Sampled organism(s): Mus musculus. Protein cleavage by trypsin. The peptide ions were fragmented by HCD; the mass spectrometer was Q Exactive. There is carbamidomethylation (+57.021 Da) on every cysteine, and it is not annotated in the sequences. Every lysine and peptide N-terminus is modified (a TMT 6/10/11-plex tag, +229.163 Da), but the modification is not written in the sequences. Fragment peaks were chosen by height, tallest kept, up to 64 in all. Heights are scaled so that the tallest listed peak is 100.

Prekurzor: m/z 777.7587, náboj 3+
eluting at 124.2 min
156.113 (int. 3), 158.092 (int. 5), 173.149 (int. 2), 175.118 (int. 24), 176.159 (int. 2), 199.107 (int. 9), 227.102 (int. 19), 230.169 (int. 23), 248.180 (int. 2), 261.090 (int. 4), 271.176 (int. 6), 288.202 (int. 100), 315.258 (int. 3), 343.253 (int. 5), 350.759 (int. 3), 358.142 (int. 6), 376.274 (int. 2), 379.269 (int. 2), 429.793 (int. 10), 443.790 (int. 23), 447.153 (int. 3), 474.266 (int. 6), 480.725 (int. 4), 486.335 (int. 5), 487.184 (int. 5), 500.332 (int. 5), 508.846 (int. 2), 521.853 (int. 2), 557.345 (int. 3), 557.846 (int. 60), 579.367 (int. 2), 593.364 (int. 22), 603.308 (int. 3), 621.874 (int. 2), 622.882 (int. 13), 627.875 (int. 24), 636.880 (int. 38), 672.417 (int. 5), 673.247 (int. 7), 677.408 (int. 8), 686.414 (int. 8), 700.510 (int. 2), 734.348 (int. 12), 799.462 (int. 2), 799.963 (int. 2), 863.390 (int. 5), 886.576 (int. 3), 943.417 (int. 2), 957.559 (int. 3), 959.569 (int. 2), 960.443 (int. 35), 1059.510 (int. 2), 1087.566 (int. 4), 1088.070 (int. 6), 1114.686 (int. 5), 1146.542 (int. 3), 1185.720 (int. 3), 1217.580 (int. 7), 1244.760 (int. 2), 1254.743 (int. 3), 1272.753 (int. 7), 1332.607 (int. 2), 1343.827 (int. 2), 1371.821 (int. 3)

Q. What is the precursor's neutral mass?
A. By the relation M = (m/z − 1.00728) × 3, M is 2330.254 Da.

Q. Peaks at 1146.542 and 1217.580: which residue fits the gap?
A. Spacing 71.038 -> alanine (A), residue mass 71.037.

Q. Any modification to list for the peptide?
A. No, nothing to report.

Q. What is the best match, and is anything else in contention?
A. LKGEIDASVPEMEADLR (high)

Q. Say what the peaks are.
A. 288.202 is y2, 557.846 is b6²⁺, 636.880 is b8²⁺, 960.443 is y8, 175.118 is y1, 627.875 is b8-H2O²⁺, 230.169 is intact tag, 443.790 is b4²⁺, 593.364 is b7²⁺, 227.102 is internal PE, 734.348 is y6, 199.107 is internal PE-CO, 686.414 is b9²⁺, 677.408 is b9-H2O²⁺, 1272.753 is b8, 1217.580 is y11, 673.247 is internal PEMEAD, 271.176 is y2-NH3, 358.142 is internal PEM, 474.266 is y4, 1114.686 is b6, 863.390 is y7, 500.332 is b5²⁺, 487.184 is internal PEME, 343.253 is b1, 158.092 is y1-NH3, 261.090 is internal EM, 480.725 is y8²⁺, 1146.542 is y10, 315.258 is a1, 886.576 is b4, 1185.720 is b7, 1254.743 is b8-H2O, 1371.821 is b9, 603.308 is y5, 447.153 is internal MEAD, 350.759 is b2²⁺, 1059.510 is y9, 799.963 is b11²⁺ isotope, 1244.760 is a8, 1343.827 is a9, 700.510 is b2, 1332.607 is y12, 799.462 is b11²⁺, 943.417 is y8-NH3, 379.269 is b3²⁺